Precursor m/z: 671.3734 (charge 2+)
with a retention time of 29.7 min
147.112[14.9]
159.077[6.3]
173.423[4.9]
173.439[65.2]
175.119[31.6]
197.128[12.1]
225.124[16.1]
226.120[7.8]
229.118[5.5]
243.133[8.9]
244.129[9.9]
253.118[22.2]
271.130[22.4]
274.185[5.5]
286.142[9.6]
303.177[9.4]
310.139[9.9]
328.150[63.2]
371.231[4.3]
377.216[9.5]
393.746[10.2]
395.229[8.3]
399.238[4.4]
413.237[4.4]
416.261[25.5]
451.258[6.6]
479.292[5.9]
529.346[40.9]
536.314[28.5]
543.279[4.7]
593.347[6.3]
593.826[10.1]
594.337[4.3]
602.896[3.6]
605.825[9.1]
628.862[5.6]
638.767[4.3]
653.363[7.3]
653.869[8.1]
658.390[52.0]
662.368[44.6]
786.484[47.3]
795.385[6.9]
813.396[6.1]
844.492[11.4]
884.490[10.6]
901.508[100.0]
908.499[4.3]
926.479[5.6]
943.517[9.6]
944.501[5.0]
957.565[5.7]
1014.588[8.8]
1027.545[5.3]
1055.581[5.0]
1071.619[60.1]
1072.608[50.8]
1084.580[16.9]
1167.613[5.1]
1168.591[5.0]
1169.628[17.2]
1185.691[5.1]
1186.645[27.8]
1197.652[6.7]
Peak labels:
175.119: y1
303.177: y2
416.261: y3
529.346: y4
658.390: y5
786.484: y6
393.746: y6++
901.508: y7
451.258: y7++
1014.588: y8
1071.619: y9
536.314: y9++
1186.645: y10
593.826: y10++
271.130: b2
328.150: b3
813.396: b7
926.479: b8
1167.613: b10
399.238: y3-NH3
884.490: y7-NH3
1169.628: y10-NH3
253.118: b2-H2O
310.139: b3-H2O
795.385: b7-H2O
243.133: a2
662.368: prec-H2O++
229.118: internal ID
244.129: internal DK
286.142: internal DGI
371.231: internal KEI
Likeliest peptide: [+42.0106]-IDGIDKEILQR
Reliability: fairly confident
PTMs: acetylation on the N-terminus; Theoretical neutral mass: 1340.7300 Da; Precursor error: +1.7 ppm; Share of listed intensity explained: 67%; Protein: Polyribonucleotide nucleotidyltransferase (pnp, Q18BI4); Protein's organism: Clostridioides difficile; Neutral mass: 1340.732 Da; Order not fixed by the main ion series: none

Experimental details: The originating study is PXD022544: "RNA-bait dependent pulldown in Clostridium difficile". Species sampled: Clostridioides difficile 630. Protease: trypsin. Instrument used: Orbitrap Fusion. Fragmentation used: HCD.